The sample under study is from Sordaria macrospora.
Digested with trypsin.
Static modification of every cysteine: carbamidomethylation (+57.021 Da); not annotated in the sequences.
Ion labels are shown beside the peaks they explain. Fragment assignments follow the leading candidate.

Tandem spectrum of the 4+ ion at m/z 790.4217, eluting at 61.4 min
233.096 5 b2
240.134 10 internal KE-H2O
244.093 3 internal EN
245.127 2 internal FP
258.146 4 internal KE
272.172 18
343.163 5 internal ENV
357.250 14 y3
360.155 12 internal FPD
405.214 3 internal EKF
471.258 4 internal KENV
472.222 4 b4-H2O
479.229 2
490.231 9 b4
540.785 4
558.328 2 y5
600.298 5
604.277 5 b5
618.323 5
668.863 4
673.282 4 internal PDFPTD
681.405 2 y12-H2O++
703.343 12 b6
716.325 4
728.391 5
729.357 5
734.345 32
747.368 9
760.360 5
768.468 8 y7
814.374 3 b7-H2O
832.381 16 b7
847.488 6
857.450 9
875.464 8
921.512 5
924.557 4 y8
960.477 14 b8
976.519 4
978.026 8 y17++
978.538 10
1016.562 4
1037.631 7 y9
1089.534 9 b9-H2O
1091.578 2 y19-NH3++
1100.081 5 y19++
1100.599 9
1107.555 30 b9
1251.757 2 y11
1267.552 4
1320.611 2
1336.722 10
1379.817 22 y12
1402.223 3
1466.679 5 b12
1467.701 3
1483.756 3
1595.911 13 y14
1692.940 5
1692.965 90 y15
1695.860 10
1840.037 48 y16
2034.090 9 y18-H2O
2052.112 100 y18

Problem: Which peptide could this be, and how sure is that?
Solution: TMKENVEKFPDFPTDQTIIRPLSNPIK - confident